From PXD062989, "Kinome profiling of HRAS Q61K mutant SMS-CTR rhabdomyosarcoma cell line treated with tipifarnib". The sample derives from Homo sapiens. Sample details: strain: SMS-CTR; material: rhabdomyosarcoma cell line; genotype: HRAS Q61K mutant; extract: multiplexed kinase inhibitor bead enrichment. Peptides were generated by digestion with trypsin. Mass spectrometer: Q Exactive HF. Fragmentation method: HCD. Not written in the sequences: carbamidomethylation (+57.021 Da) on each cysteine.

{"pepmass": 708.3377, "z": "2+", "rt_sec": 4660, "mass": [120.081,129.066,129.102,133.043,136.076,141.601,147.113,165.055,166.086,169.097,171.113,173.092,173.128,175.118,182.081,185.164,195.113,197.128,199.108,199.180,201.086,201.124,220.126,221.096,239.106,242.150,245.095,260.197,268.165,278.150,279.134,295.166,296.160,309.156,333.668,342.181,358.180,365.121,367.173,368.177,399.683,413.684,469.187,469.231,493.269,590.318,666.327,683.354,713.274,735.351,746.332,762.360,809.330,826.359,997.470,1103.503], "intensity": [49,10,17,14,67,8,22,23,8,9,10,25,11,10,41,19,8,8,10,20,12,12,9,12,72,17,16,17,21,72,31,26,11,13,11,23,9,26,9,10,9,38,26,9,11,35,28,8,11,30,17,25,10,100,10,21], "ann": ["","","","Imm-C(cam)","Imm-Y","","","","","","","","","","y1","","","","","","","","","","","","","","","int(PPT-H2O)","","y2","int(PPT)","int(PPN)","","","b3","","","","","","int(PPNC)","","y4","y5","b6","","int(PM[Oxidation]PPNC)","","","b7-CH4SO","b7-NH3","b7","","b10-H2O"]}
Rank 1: LPM[Oxidation]PPNCPPTLY
P(correct): 98%
Mods: oxidation on M3; Mass error: -1.2 ppm; Bond coverage: 6 of 11; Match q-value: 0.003; Precursor neutral mass: 1414.661 Da